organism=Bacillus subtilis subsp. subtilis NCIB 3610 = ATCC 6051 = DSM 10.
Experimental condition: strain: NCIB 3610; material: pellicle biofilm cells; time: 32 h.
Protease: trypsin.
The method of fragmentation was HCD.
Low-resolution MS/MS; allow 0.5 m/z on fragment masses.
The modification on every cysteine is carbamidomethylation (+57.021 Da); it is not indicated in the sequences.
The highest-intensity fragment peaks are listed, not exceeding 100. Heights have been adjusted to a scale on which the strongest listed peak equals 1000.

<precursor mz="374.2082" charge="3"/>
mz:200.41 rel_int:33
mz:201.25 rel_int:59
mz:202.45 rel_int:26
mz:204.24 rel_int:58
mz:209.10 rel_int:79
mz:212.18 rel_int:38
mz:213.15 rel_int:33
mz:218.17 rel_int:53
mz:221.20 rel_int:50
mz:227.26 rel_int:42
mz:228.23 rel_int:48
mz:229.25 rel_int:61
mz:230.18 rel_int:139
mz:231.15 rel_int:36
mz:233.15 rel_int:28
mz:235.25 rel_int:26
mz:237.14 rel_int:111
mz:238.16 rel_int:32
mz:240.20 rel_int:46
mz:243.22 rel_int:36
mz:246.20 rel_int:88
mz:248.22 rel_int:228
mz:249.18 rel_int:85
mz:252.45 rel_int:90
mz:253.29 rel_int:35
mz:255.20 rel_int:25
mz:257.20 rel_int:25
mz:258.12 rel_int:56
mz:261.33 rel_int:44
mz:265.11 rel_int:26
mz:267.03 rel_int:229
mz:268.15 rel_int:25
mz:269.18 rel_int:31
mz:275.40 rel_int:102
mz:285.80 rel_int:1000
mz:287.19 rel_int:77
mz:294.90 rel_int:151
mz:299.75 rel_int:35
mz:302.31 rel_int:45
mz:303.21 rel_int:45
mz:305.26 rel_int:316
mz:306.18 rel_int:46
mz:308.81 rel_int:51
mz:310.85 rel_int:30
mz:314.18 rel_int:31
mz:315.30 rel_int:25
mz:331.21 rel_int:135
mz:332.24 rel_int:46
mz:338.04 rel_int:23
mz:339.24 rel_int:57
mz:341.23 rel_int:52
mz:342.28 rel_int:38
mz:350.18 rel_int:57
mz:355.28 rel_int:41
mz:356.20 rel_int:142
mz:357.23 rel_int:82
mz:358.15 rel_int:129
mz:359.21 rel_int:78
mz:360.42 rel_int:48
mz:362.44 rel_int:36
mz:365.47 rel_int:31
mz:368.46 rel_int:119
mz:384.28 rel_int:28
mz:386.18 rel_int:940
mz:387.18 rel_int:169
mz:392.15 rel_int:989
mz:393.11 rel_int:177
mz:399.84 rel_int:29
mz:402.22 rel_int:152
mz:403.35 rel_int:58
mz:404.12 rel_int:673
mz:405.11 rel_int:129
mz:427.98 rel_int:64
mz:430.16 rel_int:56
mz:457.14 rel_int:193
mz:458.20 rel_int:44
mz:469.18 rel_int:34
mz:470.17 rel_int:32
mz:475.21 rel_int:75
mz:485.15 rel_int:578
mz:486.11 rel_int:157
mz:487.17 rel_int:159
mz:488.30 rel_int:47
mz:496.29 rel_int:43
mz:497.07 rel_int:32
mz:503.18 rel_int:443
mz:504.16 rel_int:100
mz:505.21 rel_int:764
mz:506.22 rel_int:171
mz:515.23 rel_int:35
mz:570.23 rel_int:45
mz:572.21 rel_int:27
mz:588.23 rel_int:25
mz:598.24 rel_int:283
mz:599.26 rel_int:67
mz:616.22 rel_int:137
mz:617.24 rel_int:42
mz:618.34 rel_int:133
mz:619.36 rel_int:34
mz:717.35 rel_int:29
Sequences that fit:
1. EHHVILSGTK | 0.99
Formula: C49H81N15O15
Theoretical neutral mass: 1119.6037 Da
Share of listed intensity explained: 65%
Organism: Bacillus subtilis
Neutral mass: 1119.603 Da
Peak identities: y2 at 248.22 | b2 at 267.03 | y8 3+ at 285.80 | y3 at 305.26 | b6-H2O 2+ at 356.20 | precursor-H2O 3+ at 368.46 | b3-H2O at 386.18 | b3-H2O isotope at 387.18 | y4 at 392.15 | y4 isotope at 393.11 | b3 at 404.12 | b3 isotope at 405.11 | b4-H2O at 485.15 | b4-H2O isotope at 486.11 | b4 at 503.18 | b4 isotope at 504.16 | y5 at 505.21 | y5 isotope at 506.22 | b5-H2O at 598.24 | b5-H2O isotope at 599.26 | b5 at 616.22 | b5 isotope at 617.24 | y6 at 618.34 | y6 isotope at 619.36